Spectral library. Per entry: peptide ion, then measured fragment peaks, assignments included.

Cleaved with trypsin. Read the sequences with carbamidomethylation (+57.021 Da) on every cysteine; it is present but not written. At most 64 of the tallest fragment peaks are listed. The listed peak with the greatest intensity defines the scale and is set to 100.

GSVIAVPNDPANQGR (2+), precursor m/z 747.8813
86.100 4
158.095 2 y1-NH3
169.108 2
171.117 2
175.123 4
185.131 4 IA internal
198.093 2
198.129 4
212.102 2
213.162 3 VI internal
216.101 2
226.122 19 b3-H2O
239.177 3
242.152 2
243.112 2 NQ internal
244.133 11 b3
269.164 3
282.185 2
283.146 3
284.204 2
287.175 2
297.160 14
298.185 2
311.171 3 VPN internal
315.166 6
315.180 4
326.151 2
327.134 7
329.218 3 a4
339.204 3 b4-H2O
353.229 2
357.215 4 b4
365.216 2
368.230 3
383.247 2
396.230 3
400.263 4
410.236 7 b5-H2O
410.257 2
411.197 5 PANQ internal
414.237 2
422.189 2
428.252 4 b5
440.185 2
457.205 2
457.227 2
474.248 2 y4
582.284 2
608.281 4
625.295 7 y6-NH3
625.326 3
642.328 100 y6
871.390 3 y8
951.391 2
951.440 2 y9-NH3
968.396 10
968.448 42
968.460 3 y9
968.490 8
1067.499 3
1067.549 3
1138.523 3
1138.556 5 y11
1138.585 3
Conf.: 99%

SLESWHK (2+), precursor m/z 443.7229
83.066 8
84.086 24
86.099 19 immonium L/I
86.110 6
93.050 9
110.074 55 immonium H
111.075 14
129.108 12
130.084 8 y1-NH3
136.077 18
159.095 10
173.132 100
209.100 9
215.136 8
248.142 8
264.119 8
266.168 16
267.168 7
273.133 16
284.177 13 y2
285.163 6
291.117 5
301.129 16
303.138 6
307.122 6
324.146 10
330.174 6
354.158 13
355.164 22
373.169 8
393.165 5
411.177 10
426.254 9
482.240 6
482.243 5
494.209 5
510.227 5
512.225 6
523.246 4
540.217 9
541.201 4
557.285 9 y4
558.230 4
558.306 5
622.214 4
668.282 4
686.313 10 y5
687.317 10
696.360 3
705.290 4
708.365 3
724.308 3
730.393 3
741.307 3
755.235 3
793.332 3
888.447 3
940.361 3
1062.401 5
Conf.: 85%